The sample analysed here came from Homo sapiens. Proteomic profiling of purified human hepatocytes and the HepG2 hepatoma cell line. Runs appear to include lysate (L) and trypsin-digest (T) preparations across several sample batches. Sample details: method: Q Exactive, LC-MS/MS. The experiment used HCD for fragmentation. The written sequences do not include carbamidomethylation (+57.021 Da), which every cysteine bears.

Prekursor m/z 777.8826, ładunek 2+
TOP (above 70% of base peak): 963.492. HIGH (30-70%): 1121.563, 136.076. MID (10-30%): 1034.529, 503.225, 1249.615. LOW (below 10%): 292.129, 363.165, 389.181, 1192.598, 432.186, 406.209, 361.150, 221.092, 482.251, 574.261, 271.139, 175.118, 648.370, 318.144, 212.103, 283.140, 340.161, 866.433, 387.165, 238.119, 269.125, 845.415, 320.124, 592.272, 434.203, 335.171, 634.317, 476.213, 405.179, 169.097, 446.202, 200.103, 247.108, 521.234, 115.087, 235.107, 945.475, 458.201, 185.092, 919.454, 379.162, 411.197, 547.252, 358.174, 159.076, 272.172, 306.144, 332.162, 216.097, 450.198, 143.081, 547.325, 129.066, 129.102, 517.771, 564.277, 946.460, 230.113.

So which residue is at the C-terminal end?
That is arginine (R).

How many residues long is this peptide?
16 amino acid residues.

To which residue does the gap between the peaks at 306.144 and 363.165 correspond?
It works out to 57.021, which fits glycine (G) (residue mass 57.021).

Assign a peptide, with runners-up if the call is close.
{"AAYGASAPSMTSATLR": "secure"}

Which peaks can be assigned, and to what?
115.087 [a(2)] | 129.066 [internal-GA] | 136.076 [imm(Y)] | 143.081 [b(2)] | 159.076 [internal-AS] | 169.097 [internal-AP] | 175.118 [y(1)] | 185.092 [internal-PS] | 212.103 [internal-ASA-H2O] | 216.097 [internal-GAS] | 221.092 [internal-YG] | 230.113 [internal-ASA] | 235.107 [internal-AY] | 292.129 [internal-AYG] | 306.144 [b(3)] | 320.124 [internal-SMT] | 335.171 [a(4)] | 363.165 [b(4)] | 379.162 [internal-YGAS] | 406.209 [a(5)] | 434.203 [b(5)] | 482.251 [y(9)^2] | 503.225 [b(6)-H2O] | 517.771 [y(10)^2] | 521.234 [b(6)] | 547.325 [y(5)] | 564.277 [a(7)] | 574.261 [b(7)-H2O] | 592.272 [b(7)] | 648.370 [y(6)] | 866.433 [y(8)] | 945.475 [y(9)-H2O] | 946.460 [y(9)-NH3] | 963.492 [y(9)] | 1034.529 [y(10)] | 1121.563 [y(11)] | 1192.598 [y(12)] | 1249.615 [y(13)]

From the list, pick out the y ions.
y1, y5, y6, y8, y9, y10, y11, y12 and y13.

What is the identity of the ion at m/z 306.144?
m/z 306.144: b(3), the first 3 residues (AAY), charge 1+.

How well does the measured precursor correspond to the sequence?
The m/z should be 777.8827 in theory, so the error is -0.1 ppm.